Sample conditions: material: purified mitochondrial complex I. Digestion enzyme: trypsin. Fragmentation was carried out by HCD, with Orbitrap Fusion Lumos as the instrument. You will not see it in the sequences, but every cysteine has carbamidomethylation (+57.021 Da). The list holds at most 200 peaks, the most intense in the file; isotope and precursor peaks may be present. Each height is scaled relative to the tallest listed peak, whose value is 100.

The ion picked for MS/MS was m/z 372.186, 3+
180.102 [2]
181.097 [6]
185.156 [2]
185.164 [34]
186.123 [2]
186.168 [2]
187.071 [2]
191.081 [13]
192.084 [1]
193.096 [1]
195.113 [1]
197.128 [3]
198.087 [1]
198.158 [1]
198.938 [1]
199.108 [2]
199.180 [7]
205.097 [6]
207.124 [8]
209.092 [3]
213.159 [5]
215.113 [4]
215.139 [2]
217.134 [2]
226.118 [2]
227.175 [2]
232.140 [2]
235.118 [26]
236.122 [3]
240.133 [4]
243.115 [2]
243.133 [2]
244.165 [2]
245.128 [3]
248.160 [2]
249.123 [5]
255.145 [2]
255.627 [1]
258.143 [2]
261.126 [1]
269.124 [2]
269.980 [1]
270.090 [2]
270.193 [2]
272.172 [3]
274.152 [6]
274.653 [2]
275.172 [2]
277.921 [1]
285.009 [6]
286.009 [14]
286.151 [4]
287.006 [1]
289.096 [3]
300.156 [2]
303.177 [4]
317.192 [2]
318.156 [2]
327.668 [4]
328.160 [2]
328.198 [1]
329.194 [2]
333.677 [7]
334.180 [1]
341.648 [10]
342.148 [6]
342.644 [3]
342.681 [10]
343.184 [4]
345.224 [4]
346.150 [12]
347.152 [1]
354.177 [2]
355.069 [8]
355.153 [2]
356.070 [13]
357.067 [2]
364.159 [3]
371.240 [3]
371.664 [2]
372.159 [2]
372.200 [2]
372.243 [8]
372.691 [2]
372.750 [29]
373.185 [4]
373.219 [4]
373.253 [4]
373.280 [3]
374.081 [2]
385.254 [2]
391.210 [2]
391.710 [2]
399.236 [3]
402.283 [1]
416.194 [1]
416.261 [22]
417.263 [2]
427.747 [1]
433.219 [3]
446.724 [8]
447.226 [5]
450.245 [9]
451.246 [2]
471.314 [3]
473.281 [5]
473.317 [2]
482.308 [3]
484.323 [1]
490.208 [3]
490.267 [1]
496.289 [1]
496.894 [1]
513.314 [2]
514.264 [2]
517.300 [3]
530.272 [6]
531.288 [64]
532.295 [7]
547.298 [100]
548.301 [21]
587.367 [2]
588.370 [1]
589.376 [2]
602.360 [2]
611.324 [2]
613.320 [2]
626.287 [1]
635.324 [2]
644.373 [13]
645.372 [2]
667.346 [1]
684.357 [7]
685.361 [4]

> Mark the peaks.
| m/z | ion |
|---|---|
| 303.177 | y(2) +QR |
| 450.245 | y(3) +F |
| 547.298 | y(4) +P |
| 274.152 | y(4)++ |
| 684.357 | y(5) +H |
| 342.681 | y(5)++ |
| 391.210 | y(6)++ +P |
| 205.097 | b(2) +GF |
| 286.151 | y(2)-NH3 |
| 433.219 | y(3)-NH3 |
| 530.272 | y(4)-NH3 |
| 446.724 | y(7)-H2O++ |
| 346.150 | int. EPH-H2O |
| 364.159 | int. EPH |
| 373.185 | int. PFQ |
| 274.653 | y(4)++ isotope |
| 343.184 | y(5)++ isotope |
| 347.152 | int. EPH-H2O isotope |
| 391.710 | y(6)++ isotope |
| 447.226 | y(7)-H2O++ isotope |
| 451.246 | y(3) isotope |
| 548.301 | y(4) isotope |
| 685.361 | y(5) isotope |

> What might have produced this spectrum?
GFEPHPFQR
Confidence: confident, 99%
Other candidates: none found

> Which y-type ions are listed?
y2, y3, y4, y5 and y6.

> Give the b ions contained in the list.
b2.